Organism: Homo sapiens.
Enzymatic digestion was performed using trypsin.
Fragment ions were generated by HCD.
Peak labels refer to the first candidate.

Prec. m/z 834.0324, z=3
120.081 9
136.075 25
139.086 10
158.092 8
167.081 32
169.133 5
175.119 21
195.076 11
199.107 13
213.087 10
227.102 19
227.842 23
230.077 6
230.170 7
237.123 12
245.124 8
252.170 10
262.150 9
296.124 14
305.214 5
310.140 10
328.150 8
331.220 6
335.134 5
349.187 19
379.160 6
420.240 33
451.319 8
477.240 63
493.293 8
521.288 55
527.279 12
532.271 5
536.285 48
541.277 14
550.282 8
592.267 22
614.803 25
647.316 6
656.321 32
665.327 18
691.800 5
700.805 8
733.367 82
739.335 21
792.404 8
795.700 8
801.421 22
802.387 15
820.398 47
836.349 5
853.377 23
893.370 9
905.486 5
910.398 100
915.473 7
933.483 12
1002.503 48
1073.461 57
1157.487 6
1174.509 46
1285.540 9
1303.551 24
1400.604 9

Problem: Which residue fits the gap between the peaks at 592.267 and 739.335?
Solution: Observed difference: 147.068. Matching residue: phenylalanine (F). Residue mass: 147.068.

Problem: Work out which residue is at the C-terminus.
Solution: R, that is, arginine.

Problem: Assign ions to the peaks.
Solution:
m/z 910.398: y8
m/z 733.367: b4
m/z 477.240: y4
m/z 1073.461: y9
m/z 521.288: b2
m/z 1002.503: b7-98
m/z 820.398: b5
m/z 1174.509: y10
m/z 420.240: b1
m/z 136.075: Y immonium
m/z 1303.551: y11
m/z 853.377: y7
m/z 592.267: y5
m/z 739.335: y6
m/z 175.119: y1
m/z 227.102: PE internal
m/z 802.387: b5-18
m/z 199.107: TP internal
m/z 933.483: b6
m/z 310.140: PET-18 internal
m/z 213.087: PD internal
m/z 262.150: y2
m/z 893.370: y8-17
m/z 1285.540: y11-18
m/z 1400.604: y12
m/z 120.081: F immonium
m/z 493.293: a2
m/z 328.150: PET internal
m/z 158.092: y1-17
m/z 792.404: a5
m/z 245.124: y2-17
m/z 700.805: y12^2
m/z 915.473: b6-18
m/z 1157.487: y10-17
m/z 335.134: YGN internal
m/z 905.486: a6
m/z 691.800: y12-18^2
m/z 305.214: tag ion
m/z 836.349: y7-17

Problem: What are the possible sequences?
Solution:
- [+304.2071]-DTPDSLS[+79.9663]PETYGNFDSQSR - 99%

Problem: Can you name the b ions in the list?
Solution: b1, b2, b4, b5 and b6.

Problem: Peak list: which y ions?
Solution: y1, y2, y4, y5, y6, y7, y8, y9, y10, y11 and y12.

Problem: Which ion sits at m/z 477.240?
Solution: m/z 477.240, ion y4, the last 4 residues (SQSR), charge 1+.